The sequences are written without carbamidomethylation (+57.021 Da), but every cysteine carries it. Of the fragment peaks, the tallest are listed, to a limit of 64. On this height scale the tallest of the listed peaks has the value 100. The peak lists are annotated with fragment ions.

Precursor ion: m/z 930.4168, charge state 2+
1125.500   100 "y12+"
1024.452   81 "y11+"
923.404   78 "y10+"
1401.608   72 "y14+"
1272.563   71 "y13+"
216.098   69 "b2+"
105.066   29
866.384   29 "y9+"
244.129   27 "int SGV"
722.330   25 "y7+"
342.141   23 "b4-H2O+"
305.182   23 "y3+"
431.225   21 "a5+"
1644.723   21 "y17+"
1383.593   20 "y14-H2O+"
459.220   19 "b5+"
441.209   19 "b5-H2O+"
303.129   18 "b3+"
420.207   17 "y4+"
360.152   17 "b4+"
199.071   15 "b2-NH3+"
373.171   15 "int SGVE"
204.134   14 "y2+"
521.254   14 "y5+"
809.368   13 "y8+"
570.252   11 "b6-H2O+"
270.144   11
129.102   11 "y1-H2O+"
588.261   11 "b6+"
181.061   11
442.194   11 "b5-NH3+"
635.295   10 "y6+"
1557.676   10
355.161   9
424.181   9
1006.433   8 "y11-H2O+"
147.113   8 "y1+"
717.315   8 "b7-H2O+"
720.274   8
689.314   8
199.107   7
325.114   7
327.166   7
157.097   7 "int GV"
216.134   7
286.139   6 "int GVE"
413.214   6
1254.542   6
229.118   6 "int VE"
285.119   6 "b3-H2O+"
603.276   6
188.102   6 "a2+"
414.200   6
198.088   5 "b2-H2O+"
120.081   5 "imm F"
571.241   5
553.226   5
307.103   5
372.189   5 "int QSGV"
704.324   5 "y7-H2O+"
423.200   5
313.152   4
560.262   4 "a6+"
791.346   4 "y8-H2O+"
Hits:
- SQSGVEFTTGGSSNTDTGK	99%
Mods: none | Elemental formula: C74H118N22O34 | Calculated mass: 1858.8181 Da | Intensity explained: 85% | Observed mass: 1858.819 Da

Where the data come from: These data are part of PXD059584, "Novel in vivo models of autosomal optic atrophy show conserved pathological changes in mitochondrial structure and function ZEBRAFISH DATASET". The sample is from Danio rerio. Conditions of this sample: material: larval heads. Enzymatic digestion was performed using trypsin. The instrument used was Q Exactive. These are deconvoluted peaks, so an ion of higher charge, the precursor included, can appear at its 1+ m/z.